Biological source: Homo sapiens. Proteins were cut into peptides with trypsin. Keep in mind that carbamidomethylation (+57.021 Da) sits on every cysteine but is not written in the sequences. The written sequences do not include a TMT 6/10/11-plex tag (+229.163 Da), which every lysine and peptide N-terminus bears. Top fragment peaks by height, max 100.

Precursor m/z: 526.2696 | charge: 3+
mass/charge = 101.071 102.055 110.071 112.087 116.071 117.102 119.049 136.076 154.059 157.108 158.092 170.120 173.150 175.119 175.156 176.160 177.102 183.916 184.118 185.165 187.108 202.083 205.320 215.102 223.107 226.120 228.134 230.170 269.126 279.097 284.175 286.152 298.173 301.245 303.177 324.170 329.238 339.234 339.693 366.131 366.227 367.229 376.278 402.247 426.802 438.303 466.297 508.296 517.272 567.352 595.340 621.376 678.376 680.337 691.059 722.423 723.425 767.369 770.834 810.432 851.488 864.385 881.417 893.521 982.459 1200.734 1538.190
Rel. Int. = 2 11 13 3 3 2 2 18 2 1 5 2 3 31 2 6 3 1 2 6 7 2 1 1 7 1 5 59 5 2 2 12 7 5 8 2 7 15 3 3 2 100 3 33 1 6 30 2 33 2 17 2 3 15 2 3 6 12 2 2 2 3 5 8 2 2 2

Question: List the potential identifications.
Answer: HVETNSYDVQR
ID confidence: secure
Could also be: -

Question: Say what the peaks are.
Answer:
imm. Q	101.071
imm. E	102.055
imm. H	110.071
imm. R-NH3	112.087
imm. Y	136.076
y1-H2O	157.108
y1-NH3	158.092
y1	175.119
b1(2+)	184.118
DV-CO internal	187.108
NS internal	202.083
DV internal	215.102
VQ internal	228.134
whole tag	230.170
YD internal	279.097
y2-NH3	286.152
b3(2+)	298.173
y2	303.177
a1	339.234
b4-H2O(2+)	339.693
SYD internal	366.131
b1	367.229
y3	402.247
a2	438.303
b2	466.297
y4	517.272
b3	595.340
b4-H2O	678.376
y5	680.337
y6	767.369
b5	810.432
y7-NH3	864.385
y7	881.417
y8	982.459

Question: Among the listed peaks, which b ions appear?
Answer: b1, b2, b3 and b5.

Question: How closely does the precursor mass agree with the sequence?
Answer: The calculated m/z equals 526.2688; accordingly, the error equals +1.6 ppm.

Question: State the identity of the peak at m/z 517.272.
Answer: The ion at m/z 517.272 is y4, corresponding to the last 4 residues (DVQR), charge 1+.

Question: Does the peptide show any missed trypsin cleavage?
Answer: No.